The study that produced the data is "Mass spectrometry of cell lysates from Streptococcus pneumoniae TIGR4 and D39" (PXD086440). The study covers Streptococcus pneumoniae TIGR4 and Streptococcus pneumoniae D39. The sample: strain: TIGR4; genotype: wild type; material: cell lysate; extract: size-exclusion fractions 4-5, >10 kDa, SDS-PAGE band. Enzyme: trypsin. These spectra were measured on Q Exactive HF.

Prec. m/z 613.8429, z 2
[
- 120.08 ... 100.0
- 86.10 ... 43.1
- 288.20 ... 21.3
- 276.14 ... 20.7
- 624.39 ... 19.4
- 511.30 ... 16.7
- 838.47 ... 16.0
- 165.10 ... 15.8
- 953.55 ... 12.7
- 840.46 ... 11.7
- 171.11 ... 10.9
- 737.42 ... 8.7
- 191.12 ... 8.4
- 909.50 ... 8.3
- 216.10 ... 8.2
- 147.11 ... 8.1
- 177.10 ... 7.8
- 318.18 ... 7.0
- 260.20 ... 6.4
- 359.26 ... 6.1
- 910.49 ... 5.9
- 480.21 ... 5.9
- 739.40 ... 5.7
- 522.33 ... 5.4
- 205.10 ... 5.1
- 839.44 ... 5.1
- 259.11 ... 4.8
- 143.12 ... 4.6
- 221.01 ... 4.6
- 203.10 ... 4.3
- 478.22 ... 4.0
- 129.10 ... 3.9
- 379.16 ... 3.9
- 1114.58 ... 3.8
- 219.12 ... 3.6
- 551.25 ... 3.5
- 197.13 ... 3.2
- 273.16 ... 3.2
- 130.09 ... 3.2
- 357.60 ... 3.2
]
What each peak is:
| m/z | ion |
|---|---|
| 147.11 | y1+ |
| 260.20 | y2+ |
| 359.26 | y3+ |
| 522.33 | y4+ |
| 737.42 | y6+ |
| 838.47 | y7+ |
| 909.50 | y8+ |
| 171.11 | b2+ |
| 318.18 | b3+ |
| 129.10 | y1-H2O+ |
| 130.09 | y1-NH3+ |
| 143.12 | a2+ |
| 177.10 | GF-CO internal |
| 205.10 | GF internal |
| 216.10 | SQ internal |
| 276.14 | GFA internal |
| 478.22 | SQYV internal |
| 480.21 | TSQY internal |
| 86.10 | imm. L/I |
| 120.08 | imm. F |
Putative peptide: IGFATSQYVLK
Confidence in the match: 0.99
PTMs: none | Elemental formula: C58H91N13O16 | Calculated mass: 1225.6707 Da | Precursor error: +0.5 ppm | Intensity explained: 64% | Bond coverage: 8 of 10 | Precursor neutral mass: 1225.671 Da